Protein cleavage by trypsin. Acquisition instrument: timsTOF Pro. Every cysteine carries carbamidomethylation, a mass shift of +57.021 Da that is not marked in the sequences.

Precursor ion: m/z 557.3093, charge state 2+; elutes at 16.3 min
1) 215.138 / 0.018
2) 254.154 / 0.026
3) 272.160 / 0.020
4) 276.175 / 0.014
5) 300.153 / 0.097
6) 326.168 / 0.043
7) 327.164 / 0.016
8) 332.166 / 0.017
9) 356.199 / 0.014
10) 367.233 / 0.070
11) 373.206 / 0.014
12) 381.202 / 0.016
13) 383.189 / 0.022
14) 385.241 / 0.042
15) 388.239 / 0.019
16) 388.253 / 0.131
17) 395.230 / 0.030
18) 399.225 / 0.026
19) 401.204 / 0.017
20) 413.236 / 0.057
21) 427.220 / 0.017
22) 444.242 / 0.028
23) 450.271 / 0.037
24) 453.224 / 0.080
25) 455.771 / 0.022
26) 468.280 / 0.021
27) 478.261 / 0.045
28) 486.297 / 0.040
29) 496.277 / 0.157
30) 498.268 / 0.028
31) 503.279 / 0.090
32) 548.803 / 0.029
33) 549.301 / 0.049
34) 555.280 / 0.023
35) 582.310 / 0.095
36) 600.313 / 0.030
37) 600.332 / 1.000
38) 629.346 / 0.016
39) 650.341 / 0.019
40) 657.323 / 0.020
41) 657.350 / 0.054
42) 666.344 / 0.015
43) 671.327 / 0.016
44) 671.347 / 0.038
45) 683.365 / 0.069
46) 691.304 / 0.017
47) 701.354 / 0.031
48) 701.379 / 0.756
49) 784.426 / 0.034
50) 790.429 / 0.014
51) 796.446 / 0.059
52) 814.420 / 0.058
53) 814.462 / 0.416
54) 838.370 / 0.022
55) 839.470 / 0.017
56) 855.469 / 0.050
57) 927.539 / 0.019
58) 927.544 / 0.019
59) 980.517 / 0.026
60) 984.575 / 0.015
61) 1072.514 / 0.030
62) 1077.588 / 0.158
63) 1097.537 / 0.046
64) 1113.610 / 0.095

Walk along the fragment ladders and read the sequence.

Precursor record: m/z 557.3093 | charge 2+ | neutral mass 1112.604 Da.

y ladder as read from the C-terminus, with water plus a proton (19.018) as the base:
y? 388.253: +369.235 = residues not identified by this step
y? 503.279: +115.026 = D
y? 600.332: +97.053 = P
y? 701.379: +101.047 = T
y? 814.462: +113.083 = L/I
y? 927.544: +113.082 = L/I
y? 984.575: +57.031 = G
What is left from the last y ion to MH+: 129.04 = E

From the N-terminus, the b series, with one proton (1.007) as its origin:
b? 300.153: +299.146 = a mass that would fit L/I + W
b? 413.236: +113.083 = L/I

Putting the steps together: EGLLTPD<369.235>. This is not a full sequence. Leu and Ile weigh the same, so both are written L.

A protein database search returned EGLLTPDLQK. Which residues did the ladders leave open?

369.235 Da is LQK, whose residues add up to 369.238.
The peptide's calculated mass is 1112.608 Da.

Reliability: 99%
Peak labels: 600.332 is y5; 701.379 is y6; 814.462 is y7; 496.277 is b5-H2O; 388.253 is y3; 300.153 is b3; 1113.610 is precursor; 503.279 is y4; 683.365 is y6-H2O; 796.446 is y7-H2O; 413.236 is b4; 326.168 is internal PDL; 385.241 is a4; 395.230 is b4-H2O; 399.225 is y7-NH3++; 272.160 is a3; 927.544 is y8; 215.138 is internal LT; 984.575 is y9